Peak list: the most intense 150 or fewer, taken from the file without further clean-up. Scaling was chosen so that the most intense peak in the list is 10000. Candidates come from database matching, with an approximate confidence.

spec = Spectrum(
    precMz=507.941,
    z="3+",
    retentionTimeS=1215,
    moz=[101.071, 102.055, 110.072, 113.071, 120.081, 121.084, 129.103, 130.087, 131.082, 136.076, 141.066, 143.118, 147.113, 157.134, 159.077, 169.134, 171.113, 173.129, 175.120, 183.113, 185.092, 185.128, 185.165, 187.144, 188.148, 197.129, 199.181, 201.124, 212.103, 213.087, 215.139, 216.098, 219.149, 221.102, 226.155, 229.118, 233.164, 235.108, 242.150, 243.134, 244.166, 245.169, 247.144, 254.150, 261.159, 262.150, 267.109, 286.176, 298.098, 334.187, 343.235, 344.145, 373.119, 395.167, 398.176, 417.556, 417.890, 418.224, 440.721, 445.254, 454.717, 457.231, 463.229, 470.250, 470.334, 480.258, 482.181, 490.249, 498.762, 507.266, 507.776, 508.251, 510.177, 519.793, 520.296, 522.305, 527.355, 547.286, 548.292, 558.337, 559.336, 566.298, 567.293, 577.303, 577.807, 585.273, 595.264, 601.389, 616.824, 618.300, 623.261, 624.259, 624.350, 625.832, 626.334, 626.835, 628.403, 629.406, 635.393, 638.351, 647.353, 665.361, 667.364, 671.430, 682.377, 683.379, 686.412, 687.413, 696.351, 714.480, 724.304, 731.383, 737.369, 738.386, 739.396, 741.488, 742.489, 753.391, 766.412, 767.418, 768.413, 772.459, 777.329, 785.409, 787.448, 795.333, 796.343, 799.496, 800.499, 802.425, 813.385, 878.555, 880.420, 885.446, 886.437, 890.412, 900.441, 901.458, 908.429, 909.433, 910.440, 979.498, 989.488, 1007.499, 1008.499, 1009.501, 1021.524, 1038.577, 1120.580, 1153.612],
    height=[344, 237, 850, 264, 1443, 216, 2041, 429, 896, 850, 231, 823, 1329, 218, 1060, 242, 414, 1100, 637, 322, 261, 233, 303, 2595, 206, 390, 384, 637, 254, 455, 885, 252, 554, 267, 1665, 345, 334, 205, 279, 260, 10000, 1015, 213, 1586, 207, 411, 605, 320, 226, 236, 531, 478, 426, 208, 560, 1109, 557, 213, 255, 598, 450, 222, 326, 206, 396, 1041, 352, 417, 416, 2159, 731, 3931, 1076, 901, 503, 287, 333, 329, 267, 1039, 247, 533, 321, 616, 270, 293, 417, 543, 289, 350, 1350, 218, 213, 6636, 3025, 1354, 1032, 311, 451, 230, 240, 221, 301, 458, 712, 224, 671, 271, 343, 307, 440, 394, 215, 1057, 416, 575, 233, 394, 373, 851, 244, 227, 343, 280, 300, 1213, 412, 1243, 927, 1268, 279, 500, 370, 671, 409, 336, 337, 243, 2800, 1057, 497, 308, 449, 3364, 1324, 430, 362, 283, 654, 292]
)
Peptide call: ASLPDC(cam)HITALVPK
Confidence: secure
Modifications: carbamidomethylation on C6
Bond coverage: 11 of 13
Protein: ADP-heptose--LPS heptosyltransferase II, putative (VC_0223, Q9KVC3)
Residues: 27-40
Protein's organism: Vibrio cholerae
Neutral mass: 1520.801 Da
Residues whose order the peaks leave open: A1-S2, A10-L11
Identified fragments: 147.113 is y(1); 244.166 is y(2); 343.235 is y(3); 527.355 is y(5); 628.403 is y(6); 741.488 is y(7); 878.555 is y(8); 1038.577 is y(9); 519.793 is y(9) 2+; 1153.612 is y(10); 577.303 is y(10) 2+; 625.832 is y(11) 2+; 417.556 is y(11) 3+; 682.377 is y(12) 2+; 159.077 is b(2); 129.103 is y(1)-H2O; 130.087 is y(1)-NH3; 226.155 is y(2)-H2O; 616.824 is y(11)-H2O 2+; 141.066 is b(2)-H2O; 254.150 is b(3)-H2O; 131.082 is a(2); 286.176 is int. ITA; 373.119 is int. PDC(cam); 510.177 is int. PDC(cam)H; 623.261 is int. PDC(cam)HI; 110.072 is imm H; 245.169 is y(2) M+1; 417.890 is y(11) 3+ M+1; 418.224 is y(11) 3+ M+2; 520.296 is y(9) 2+ M+1; 577.807 is y(10) 2+ M+1; 624.259 is int. PDC(cam)HI M+1; 626.334 is y(11) 2+ M+1; 626.835 is y(11) 2+ M+2; 629.406 is y(6) M+1; 742.489 is y(7) M+1

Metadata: Sample: Vibrio cholerae O1 biovar El Tor str. N16961. Sample conditions: strain: N16961; material: membrane fraction; fraction: gel band 10. Enzyme: trypsin. The measurements were made on Orbitrap Fusion Lumos.